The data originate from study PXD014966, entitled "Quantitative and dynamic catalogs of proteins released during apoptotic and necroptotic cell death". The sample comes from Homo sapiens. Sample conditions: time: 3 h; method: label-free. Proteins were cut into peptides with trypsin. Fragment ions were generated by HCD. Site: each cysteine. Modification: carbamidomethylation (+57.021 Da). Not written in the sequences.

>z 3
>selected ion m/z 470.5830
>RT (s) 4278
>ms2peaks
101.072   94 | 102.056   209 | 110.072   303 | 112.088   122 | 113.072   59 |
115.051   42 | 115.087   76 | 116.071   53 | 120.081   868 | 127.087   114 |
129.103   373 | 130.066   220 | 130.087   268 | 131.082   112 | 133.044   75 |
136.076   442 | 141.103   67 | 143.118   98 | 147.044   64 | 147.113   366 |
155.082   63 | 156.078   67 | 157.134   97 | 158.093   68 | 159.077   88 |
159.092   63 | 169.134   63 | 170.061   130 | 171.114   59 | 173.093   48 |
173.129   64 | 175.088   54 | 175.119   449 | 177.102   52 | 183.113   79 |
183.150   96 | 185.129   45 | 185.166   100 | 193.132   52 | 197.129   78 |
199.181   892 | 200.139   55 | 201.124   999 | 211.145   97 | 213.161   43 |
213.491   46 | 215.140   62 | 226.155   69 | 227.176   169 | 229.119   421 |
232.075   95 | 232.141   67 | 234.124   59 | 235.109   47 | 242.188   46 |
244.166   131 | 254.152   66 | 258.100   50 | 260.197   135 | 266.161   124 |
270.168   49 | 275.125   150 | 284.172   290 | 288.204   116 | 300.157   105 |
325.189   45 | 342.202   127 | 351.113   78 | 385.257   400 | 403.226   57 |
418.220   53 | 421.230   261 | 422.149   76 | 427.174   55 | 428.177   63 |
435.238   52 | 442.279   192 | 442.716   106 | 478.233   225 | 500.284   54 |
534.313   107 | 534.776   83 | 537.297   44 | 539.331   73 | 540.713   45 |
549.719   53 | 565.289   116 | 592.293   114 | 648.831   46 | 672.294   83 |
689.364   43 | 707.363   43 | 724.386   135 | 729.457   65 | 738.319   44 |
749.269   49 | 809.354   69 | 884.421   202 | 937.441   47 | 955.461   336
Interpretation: LLDIACW(+3.99)IHHK - 90%
Formula: C64H100N18O16S
Share of listed intensity explained: 35%
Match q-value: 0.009
Protein match: Cathepsin D (CTSD, P07339)
Location: 112-122
Species: Homo sapiens
Observed mass: 1408.727 Da
Peak labels: 199.181 = a_2; 129.103 = y_1-H2O; 147.113 = y_1; 955.461 = y_7; 110.072 = immonium H; 284.172 = y_2; 130.087 = y_1-NH3; 421.230 = y_3; 478.233 = y_7++; 884.421 = y_6; 227.176 = b_2; 724.386 = y_5; 342.202 = b_3; 266.161 = y_2-H2O; 592.293 = y_9++; 534.313 = y_4; 442.716 = y_6++; 300.157 = int DIA; 534.776 = y_8++; 422.149 = int ACW(+3.99); 133.044 = immonium C(cam); 159.092 = immonium W; 648.831 = y_10++; 707.363 = y_5-NH3